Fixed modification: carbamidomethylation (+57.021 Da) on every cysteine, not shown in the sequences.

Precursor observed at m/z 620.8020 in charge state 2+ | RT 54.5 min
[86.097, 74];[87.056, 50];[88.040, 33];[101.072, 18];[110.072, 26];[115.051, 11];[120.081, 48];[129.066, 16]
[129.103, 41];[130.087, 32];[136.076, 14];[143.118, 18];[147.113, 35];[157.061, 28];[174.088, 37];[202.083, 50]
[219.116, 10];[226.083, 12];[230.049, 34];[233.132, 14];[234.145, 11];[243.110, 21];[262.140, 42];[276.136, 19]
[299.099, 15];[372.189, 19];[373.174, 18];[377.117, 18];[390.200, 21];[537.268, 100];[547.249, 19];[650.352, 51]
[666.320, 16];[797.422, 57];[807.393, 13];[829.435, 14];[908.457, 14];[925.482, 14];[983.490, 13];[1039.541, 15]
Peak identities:
m/z 147.113: y1 +K
m/z 262.140: y2 +D
m/z 390.200: y3 +Q
m/z 537.268: y4 +F
m/z 650.352: y5 +I
m/z 797.422: y6 +F
m/z 925.482: y7 +Q
m/z 202.083: b2 +NS
m/z 129.103: y1-H2O
m/z 130.087: y1-NH3
m/z 372.189: y3-H2O
m/z 373.174: y3-NH3
m/z 908.457: y7-NH3
m/z 299.099: b3-NH3
m/z 87.056: a1
m/z 174.088: a2
m/z 243.110: internal NQ
m/z 276.136: internal QF
m/z 86.097: L/I immonium
m/z 88.040: D immonium
m/z 101.072: Q immonium
m/z 120.081: F immonium
Candidate: NSNQFIFQDK
Reliability: 99%
Next best: none
Modifications: none
Formula: C55H81N15O18
Monoisotopic mass: 1239.5884 Da
Explained intensity: 73%
Order taken from the database: N1-S2

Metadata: The biological material was derived from Homo sapiens. Sample details: treatment: SP1 motif DNA; method: label-free; digestion: trypsin and LysC. The proteins were cleaved with trypsin. Fragmentation method: HCD.